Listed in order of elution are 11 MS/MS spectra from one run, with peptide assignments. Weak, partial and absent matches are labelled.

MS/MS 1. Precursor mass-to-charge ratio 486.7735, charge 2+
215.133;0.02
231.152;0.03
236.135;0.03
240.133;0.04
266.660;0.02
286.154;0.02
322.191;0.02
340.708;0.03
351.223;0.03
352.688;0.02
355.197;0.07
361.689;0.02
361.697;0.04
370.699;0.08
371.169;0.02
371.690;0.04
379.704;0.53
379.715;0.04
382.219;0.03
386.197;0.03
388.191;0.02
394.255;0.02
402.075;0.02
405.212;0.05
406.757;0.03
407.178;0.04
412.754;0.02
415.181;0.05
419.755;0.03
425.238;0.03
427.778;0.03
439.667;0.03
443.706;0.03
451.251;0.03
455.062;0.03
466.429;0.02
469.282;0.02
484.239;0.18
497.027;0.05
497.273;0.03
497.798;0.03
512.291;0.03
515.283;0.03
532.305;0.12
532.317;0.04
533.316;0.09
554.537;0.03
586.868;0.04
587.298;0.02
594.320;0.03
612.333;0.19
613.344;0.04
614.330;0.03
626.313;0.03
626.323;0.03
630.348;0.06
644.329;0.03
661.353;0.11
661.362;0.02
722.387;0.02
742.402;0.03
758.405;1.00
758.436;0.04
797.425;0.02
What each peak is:
* 266.660 = y4++
* 370.699 = y6-H2O++
* 379.704 = y6++
* 515.283 = y4-NH3+
* 532.305 = y4+
* 644.329 = y5-NH3+
* 661.353 = y5+
* 758.405 = y6+
Interpretation: LTPEQKKE, 40% / TLPEKEKQ, 20% / something unlisted, 40%
Different peptides fit this precursor.

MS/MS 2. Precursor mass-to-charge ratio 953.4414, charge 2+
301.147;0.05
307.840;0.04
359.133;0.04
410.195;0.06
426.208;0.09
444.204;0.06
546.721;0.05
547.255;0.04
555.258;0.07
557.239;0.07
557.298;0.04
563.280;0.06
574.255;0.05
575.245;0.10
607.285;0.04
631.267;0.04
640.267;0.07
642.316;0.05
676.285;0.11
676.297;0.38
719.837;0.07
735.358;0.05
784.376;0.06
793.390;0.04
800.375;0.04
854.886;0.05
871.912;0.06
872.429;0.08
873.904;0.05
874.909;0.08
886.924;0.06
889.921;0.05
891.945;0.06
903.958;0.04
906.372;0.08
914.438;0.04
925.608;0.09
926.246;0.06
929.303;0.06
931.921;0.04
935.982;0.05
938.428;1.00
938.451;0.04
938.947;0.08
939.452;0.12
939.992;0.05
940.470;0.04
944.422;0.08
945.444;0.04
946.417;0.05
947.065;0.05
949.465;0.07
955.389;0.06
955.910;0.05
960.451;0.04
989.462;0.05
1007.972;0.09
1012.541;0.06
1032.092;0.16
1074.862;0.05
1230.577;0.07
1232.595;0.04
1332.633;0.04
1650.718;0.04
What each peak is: -
Interpretation: no reliable match

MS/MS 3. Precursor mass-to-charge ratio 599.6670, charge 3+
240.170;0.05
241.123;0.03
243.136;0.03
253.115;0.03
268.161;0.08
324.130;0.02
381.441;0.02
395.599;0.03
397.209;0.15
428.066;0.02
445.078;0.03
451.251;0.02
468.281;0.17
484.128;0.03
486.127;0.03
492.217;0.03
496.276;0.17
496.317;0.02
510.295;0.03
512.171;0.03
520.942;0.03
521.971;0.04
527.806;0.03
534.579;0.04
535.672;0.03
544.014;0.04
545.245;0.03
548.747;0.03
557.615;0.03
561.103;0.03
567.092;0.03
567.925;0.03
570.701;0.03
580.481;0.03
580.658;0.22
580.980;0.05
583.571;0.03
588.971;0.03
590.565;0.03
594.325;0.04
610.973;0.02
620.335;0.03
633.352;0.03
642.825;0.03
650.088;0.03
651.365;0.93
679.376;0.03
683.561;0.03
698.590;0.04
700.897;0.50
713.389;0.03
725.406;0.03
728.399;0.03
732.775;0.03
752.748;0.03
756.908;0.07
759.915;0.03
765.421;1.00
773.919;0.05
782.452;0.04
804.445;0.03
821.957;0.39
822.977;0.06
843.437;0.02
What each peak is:
* 240.170 = a3+
* 243.136 = int(IE)
* 268.161 = b3+
* 397.209 = b4+
* 468.281 = a5+
* 496.276 = b5+
* 580.658 = y15+++
* 594.325 = y10-NH3++
* 620.335 = y5+
* 651.365 = y11++
* 700.897 = y12++
* 756.908 = y13-NH3++
* 765.421 = y13++
* 821.957 = y14++
Interpretation: GPIEVPVVRTEERKTS, 90%
Formula: C77H133N23O26
Protein match: Cysteine-rich protein 2 (Crip2, Q9DCT8)
Residues the ladder does not order: P6-E11, E12-S16

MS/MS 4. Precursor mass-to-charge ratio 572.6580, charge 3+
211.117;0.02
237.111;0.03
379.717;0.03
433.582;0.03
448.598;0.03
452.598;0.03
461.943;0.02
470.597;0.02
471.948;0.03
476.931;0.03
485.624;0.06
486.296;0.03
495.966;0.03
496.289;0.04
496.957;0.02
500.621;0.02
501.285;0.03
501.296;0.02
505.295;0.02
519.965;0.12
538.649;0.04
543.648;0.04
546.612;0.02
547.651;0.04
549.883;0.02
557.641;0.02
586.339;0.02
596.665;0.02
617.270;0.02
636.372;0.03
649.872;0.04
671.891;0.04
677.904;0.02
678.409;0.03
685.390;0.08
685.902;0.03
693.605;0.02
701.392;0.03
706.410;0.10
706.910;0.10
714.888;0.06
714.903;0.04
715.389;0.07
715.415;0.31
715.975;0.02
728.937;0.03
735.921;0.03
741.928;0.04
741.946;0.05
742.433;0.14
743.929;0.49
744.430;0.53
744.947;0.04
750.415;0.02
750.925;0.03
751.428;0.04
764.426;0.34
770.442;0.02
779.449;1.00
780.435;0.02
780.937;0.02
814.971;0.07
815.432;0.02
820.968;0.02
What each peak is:
* 496.289 = y14+++
* 519.965 = y15+++
* 543.648 = y16+++
* 706.410 = y13-H2O++
* 706.910 = y13-NH3++
* 714.888 = b14++
* 715.389 = b14++ iso1
* 715.415 = y13++
* 743.929 = y14++
* 744.430 = y14++ iso1
* 764.426 = b15++
* 770.442 = y15-H2O++
* 779.449 = y15++
* 814.971 = y16++
* 820.968 = b16++
Interpretation: SAAGPSRFGLKRAEVLG, 90%
Formula: C75H126N24O22
Residues the ladder does not order: P5-E14

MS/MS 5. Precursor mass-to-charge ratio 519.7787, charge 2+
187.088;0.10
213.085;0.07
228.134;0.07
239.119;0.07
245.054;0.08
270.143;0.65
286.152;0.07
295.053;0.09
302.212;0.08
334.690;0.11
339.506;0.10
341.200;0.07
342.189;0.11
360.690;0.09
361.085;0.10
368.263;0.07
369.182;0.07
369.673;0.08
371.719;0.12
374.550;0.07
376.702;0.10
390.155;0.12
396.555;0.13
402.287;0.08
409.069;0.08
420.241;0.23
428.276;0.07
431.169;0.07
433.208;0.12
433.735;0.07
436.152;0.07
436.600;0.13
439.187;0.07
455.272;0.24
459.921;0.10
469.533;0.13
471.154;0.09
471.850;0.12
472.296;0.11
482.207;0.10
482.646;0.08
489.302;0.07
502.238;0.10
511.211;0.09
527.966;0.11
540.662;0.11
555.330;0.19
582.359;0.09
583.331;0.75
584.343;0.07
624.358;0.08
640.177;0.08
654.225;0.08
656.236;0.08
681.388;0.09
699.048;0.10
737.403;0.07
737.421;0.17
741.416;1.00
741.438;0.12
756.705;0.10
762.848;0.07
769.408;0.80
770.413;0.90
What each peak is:
* 270.143 = y3+
* 342.189 = b3+
* 433.735 = b7++
* 455.272 = b4+
* 583.331 = b5+
* 741.416 = a6+
* 769.408 = b6+
Interpretation: GRQLQWPPG, 85% / something unlisted, 15%
Formula: C47H71N15O12
Protein match: Adenosine 5'-monophosphoramidase HINT2 (Hint2, Q9D0S9)
Residues the ladder does not order: G1-Q3, P8-G9

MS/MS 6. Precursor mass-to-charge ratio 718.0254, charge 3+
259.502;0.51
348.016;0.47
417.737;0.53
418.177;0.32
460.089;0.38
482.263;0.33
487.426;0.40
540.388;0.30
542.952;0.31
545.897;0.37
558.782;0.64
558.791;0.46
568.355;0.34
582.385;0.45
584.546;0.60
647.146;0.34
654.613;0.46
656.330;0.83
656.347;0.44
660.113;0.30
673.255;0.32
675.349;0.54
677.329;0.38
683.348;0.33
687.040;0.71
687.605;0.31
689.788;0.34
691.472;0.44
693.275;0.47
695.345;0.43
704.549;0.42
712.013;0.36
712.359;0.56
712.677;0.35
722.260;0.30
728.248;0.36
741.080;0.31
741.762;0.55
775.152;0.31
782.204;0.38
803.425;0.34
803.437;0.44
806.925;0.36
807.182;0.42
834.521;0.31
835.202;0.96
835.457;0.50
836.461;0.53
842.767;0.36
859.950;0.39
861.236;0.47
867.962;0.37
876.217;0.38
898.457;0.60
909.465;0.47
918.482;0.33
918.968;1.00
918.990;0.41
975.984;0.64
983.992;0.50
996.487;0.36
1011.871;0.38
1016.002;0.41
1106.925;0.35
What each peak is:
* 418.177 = b4+
* 656.330 = y16+++
* 673.255 = b7-H2O+
* 712.013 = prec-H2O+++
* 712.359 = prec-NH3+++
* 803.425 = y13++
* 867.962 = y14++
* 909.465 = y15-H2O++
* 918.482 = y15++
* 918.990 = y15++ iso1
* 983.992 = y16++
Interpretation: NAMTESGVMLREPRRIYE, 60% / something unlisted, 40%

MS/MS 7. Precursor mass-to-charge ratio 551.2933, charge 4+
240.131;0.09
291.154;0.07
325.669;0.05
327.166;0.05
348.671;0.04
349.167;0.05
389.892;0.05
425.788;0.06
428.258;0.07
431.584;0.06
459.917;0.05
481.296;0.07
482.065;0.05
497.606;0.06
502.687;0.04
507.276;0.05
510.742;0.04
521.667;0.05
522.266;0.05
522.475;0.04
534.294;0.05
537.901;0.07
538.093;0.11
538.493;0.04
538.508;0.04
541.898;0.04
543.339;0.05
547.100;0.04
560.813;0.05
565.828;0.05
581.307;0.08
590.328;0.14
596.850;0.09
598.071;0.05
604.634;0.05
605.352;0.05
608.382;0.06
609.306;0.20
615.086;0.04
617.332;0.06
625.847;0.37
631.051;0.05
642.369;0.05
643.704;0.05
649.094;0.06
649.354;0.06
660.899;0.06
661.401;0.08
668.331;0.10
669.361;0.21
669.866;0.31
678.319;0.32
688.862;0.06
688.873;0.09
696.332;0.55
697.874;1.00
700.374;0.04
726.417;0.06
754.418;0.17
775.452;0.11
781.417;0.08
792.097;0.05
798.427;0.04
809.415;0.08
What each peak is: -
Interpretation: unidentified

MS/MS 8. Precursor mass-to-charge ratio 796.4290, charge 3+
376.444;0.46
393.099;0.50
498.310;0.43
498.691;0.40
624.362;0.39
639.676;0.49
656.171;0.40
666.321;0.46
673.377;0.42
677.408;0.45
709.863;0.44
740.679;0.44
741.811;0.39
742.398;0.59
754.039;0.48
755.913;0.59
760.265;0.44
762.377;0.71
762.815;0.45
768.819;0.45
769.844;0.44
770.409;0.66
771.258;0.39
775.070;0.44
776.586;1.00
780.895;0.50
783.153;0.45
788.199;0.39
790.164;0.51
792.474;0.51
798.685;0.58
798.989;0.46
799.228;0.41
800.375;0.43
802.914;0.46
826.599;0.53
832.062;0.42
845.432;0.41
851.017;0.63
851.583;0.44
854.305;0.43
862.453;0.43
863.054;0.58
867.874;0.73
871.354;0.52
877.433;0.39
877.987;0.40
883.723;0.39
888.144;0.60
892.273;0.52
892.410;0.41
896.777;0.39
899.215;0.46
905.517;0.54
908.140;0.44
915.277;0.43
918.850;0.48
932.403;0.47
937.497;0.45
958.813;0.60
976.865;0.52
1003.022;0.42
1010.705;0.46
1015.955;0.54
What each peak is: -
Interpretation: unknown

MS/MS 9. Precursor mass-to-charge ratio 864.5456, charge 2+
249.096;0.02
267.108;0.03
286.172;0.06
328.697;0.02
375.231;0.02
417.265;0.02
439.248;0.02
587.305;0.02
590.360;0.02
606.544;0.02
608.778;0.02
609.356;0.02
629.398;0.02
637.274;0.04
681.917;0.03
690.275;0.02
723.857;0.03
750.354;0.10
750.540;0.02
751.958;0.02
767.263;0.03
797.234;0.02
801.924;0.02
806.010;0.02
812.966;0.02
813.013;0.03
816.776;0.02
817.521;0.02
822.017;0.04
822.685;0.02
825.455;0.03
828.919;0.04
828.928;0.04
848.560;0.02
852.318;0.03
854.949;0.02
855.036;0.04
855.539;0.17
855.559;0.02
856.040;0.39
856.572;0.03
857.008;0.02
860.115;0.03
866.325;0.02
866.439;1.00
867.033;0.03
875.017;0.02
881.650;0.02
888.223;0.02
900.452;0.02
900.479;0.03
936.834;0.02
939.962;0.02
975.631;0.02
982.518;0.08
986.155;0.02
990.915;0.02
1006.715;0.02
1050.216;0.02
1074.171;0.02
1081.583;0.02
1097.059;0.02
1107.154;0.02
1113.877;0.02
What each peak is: -
Interpretation: unidentified

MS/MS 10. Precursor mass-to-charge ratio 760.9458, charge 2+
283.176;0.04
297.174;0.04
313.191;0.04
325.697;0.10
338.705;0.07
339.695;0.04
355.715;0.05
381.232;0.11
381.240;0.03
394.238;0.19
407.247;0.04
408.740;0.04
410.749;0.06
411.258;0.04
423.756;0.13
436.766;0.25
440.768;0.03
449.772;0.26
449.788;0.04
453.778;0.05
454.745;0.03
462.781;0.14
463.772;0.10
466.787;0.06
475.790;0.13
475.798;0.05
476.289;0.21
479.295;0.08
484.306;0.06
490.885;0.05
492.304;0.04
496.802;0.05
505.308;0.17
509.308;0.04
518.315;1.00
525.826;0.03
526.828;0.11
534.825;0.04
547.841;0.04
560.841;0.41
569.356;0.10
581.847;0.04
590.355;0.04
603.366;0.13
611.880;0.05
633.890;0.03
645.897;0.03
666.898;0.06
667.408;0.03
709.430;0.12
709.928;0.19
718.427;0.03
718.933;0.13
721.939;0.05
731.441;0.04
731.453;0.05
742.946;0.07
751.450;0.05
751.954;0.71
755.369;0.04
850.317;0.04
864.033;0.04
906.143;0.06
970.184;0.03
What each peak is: -
Interpretation: no confident match

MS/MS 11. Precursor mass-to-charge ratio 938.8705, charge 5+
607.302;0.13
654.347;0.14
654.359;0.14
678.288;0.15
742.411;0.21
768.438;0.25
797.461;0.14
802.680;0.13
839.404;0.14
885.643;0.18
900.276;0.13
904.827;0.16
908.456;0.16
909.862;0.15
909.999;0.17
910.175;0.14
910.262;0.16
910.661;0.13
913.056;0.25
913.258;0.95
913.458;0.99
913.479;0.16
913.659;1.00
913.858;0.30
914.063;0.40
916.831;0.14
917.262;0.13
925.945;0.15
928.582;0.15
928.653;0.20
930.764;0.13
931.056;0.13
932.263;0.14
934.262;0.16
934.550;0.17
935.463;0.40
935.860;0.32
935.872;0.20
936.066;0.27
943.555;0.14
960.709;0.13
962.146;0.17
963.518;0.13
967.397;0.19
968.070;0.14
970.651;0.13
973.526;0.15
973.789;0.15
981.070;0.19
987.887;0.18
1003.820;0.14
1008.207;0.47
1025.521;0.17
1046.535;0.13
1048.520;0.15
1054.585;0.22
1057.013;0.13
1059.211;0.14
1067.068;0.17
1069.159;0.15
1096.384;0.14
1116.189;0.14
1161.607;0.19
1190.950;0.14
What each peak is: -
Interpretation: no peptide assigned

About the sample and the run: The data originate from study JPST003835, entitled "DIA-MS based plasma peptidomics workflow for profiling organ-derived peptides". Sample source (organism): Mus musculus. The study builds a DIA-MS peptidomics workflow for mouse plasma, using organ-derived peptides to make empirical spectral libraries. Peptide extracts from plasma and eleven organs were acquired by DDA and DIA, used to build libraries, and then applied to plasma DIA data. Digestion enzyme: none used. The instrument was timsTOF HT.